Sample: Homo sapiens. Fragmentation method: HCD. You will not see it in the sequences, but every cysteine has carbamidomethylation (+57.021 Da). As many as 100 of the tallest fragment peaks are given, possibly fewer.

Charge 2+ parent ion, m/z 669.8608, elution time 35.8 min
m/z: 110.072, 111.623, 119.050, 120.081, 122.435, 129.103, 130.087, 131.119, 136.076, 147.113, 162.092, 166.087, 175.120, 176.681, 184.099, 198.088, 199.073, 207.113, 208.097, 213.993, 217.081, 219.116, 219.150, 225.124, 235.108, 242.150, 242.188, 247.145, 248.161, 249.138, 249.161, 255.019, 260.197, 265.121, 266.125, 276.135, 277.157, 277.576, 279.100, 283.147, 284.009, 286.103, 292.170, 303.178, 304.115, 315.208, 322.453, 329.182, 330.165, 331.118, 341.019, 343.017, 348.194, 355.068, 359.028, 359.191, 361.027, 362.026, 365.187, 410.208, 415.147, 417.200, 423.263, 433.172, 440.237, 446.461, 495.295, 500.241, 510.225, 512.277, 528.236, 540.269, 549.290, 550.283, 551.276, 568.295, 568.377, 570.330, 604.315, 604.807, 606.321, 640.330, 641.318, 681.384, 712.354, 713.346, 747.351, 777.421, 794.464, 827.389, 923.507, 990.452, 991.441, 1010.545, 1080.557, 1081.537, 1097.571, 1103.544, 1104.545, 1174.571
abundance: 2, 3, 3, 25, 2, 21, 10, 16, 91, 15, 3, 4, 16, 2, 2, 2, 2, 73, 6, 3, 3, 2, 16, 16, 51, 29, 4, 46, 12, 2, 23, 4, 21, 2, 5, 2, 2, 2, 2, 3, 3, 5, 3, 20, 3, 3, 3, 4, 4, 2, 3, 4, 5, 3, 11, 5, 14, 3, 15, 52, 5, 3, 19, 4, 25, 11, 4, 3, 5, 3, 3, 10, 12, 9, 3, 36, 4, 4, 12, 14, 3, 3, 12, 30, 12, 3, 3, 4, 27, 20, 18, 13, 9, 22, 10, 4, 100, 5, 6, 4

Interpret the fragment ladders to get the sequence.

Precursor m/z 669.8608 at 2+ works out to 1337.707 Da neutral mass.

y series | from C-terminus | start H2O + H+ (19.018):
y1 175.120: +156.102 = R
y2 303.178: +128.058 = Q
y3 440.237: +137.059 = H
y4 568.295: +128.058 = Q
y5 681.384: +113.089 = L/I
y6 794.464: +113.080 = L/I
y7 923.507: +129.043 = E
y8 1010.545: +87.038 = S
y9 1097.571: +87.026 = S
From the last y ion to the whole peptide (MH+): 241.14 = perhaps L/I + Q (order unknown)

b ladder, starting at 1.007 for a proton, read from the N-terminus:
b2 242.150: +241.143 = perhaps L/I + Q (order unknown)
b3 329.182: +87.032 = S

Sequence with mass gaps: [241.143]SSELLQHQR. L = Leu or Ile.

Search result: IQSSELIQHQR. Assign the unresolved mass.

241.143 Da is IQ, whose residues add up to 241.143.
The peptide's calculated mass is 1337.705 Da.

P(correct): 99%
Assignments:
1097.571 → y9
568.295 → y4
681.384 → y5
242.150 → b2
794.464 → y6
440.237 → y3
1010.545 → y8
303.178 → y2
923.507 → y7
225.124 → b2-NH3
175.120 → y1
604.807 → y10-NH3++
604.315 → y10-H2O++
549.290 → y9++
641.318 → b6-NH3
550.283 → y4-H2O
286.103 → internal SSE-H2O
329.182 → b3
330.165 → internal SEL
640.330 → b6-H2O
304.115 → internal SSE
417.200 → internal SSEL
110.072 → Imm-H